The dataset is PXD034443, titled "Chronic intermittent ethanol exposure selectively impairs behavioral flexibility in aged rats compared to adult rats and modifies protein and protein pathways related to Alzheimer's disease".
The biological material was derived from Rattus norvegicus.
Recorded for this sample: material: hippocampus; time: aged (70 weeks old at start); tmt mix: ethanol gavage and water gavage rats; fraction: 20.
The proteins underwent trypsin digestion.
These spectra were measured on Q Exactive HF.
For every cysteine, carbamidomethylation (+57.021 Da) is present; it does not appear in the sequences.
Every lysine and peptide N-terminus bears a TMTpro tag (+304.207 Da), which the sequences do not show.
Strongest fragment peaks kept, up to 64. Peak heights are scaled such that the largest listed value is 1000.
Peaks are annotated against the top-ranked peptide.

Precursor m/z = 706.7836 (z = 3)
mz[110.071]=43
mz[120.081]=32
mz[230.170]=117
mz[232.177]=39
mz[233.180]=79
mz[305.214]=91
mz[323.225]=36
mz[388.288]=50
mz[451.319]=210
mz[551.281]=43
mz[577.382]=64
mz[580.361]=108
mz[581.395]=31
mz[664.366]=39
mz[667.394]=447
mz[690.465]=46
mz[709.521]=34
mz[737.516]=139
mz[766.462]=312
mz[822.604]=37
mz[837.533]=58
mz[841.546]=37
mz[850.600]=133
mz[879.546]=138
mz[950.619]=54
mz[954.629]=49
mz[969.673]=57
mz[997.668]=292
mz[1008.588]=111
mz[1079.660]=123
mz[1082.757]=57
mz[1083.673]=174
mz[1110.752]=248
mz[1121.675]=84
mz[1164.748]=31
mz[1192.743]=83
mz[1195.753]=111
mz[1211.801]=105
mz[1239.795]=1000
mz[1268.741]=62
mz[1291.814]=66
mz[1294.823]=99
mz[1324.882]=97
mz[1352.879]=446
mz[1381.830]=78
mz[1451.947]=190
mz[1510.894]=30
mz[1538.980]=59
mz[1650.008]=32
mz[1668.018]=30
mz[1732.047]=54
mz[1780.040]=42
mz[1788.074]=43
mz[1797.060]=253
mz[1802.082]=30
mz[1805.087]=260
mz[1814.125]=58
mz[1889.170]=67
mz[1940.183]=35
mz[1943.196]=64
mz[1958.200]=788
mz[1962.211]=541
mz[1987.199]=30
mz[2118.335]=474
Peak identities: 451.319: y1 +K | 580.361: y2 +E | 667.394: y3 +S | 766.462: y4 +V | 879.546: y5 +I | 1008.588: y6 +E | 1121.675: y7 +L | 1268.741: y8 +F | 1381.830: y9 +L | 737.516: b1 +K | 850.600: b2 +L | 997.668: b3 +F | 1110.752: b4 +L | 1239.795: b5 +E | 1352.879: b6 +I | 1451.947: b7 +V | 1538.980: b8 +S | 1668.018: b9 +E | 1650.008: b9-18 | 709.521: a1 | 822.604: a2 | 969.673: a3 | 1082.757: a4 | 1211.801: a5 | 1324.882: a6 | 2118.335: parent | 120.081: immonium F | 305.214: whole tag
Hits:
  KLFLEIVSEK - 99%
PTMs: only the fixed ones
Theoretical neutral mass: 2117.3282 Da
Mass error: +0.4 ppm
Explained intensity: 58%
Protein: Monoacylglycerol lipase ABHD6 (Abhd6, Q5XI64)
Species: Rattus norvegicus
Stretches of unproven order: none